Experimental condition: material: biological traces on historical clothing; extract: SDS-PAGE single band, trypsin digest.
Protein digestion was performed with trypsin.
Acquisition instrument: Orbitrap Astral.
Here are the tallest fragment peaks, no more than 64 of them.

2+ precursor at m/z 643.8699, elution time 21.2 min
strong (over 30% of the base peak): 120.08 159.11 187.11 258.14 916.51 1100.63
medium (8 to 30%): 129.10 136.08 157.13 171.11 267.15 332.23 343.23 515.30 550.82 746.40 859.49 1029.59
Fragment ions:
332.23: y3 +GKK
746.40: y7
859.49: y8 +I
916.51: y9 +G
1029.59: y10 +L
515.30: y10(2+)
1100.63: y11 +A
550.82: y11(2+)
187.11: b2 +SV
258.14: b3 +A
129.10: y1-H2O
159.11: a2
171.11: int(VA)
Sequence: SVALGIEDAVGKK
Reliability: 0.99
Modified residues: none; Molecular formula: C56H99N15O19; Theoretical neutral mass: 1285.7242 Da; Error: +0.8 ppm; Share of listed intensity explained: 83%; Cleavages seen: 6 of 12; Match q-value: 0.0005; Precursor neutral mass: 1285.725 Da; Order not fixed by the main ion series: S1-V2, E7-V10, G11-K13